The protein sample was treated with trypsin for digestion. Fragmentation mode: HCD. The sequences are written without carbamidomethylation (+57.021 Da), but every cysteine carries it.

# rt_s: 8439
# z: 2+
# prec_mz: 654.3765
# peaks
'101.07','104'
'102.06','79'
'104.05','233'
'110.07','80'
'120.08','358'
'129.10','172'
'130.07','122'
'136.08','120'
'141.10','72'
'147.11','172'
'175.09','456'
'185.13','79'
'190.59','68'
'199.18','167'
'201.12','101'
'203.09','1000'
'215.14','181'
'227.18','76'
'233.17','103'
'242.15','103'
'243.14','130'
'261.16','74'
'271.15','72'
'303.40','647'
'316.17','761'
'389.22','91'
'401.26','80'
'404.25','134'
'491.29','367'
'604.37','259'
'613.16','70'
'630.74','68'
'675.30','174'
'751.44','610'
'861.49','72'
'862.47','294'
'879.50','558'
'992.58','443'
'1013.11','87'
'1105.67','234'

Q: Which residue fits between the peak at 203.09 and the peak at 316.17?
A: The peaks are 113.08 apart, matching leucine or isoleucine (L/I) with residue mass 113.08.

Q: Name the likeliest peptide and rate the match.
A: MALLQFISSGLK
How sure: 0.99

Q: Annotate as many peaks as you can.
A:
mz,ion
147.11,y1
404.25,y4
491.29,y5
604.37,y6
751.44,y7
879.50,y8
992.58,y9
1105.67,y10
203.09,b2
316.17,b3
129.10,y1-H2O
861.49,y8-H2O
862.47,y8-NH3
175.09,a2
185.13,int(AL)
199.18,int(LL-CO)
201.12,int(IS)
227.18,int(LL)
233.17,int(FI-CO)
242.15,int(LQ)
261.16,int(FI)
389.22,int(LQF)
101.07,imm. Q
104.05,imm. M
120.08,imm. F

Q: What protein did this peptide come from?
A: Aconitate hydratase, mitochondrial (mAcon1, Q9VIE8), residues 112 to 123.

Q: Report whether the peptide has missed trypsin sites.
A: Count: 0.

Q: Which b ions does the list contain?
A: b2 and b3.

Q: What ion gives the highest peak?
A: At m/z 203.09: b2, corresponding to the first 2 residues (MA), charge 1+.